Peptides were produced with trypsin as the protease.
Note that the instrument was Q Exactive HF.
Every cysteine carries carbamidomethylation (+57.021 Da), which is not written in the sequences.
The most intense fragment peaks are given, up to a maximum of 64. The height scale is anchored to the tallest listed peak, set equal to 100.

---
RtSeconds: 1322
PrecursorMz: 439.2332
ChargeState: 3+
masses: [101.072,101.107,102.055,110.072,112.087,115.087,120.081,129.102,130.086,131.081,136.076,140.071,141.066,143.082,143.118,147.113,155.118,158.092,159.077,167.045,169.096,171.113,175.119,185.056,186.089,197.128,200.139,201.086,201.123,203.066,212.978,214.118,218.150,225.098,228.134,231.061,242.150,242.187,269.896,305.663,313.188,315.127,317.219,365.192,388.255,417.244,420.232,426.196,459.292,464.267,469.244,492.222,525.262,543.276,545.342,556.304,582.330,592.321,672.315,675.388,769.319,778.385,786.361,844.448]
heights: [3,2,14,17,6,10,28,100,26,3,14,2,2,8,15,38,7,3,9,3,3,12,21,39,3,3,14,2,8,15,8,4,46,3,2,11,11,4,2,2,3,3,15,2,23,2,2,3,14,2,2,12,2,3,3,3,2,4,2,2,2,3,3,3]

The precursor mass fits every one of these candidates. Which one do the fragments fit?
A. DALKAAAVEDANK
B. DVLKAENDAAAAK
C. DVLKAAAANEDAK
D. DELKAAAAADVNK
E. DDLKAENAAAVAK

E
The counts of b and y ions that match are 2 for A, 2 for B, 2 for C, 2 for D and 10 for E.

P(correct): 99%
Interpreted peaks: imm. K = 101.107 | imm. E = 102.055 | y1-H2O = 129.102 | y1-NH3 = 130.086 | y1 = 147.113 | y2-H2O = 200.139 | y2-NH3 = 201.123 | a2 = 203.066 | int AAA = 214.118 | y2 = 218.150 | b2 = 231.061 | int AAV = 242.150 | int AAAV = 313.188 | int AEN = 315.127 | y3 = 317.219 | y4 = 388.255 | y5 = 459.292 | b5-H2O = 525.262 | b5 = 543.276 | y12-NH3++ = 592.321 | b6 = 672.315 | b7 = 786.361 | y9 = 844.448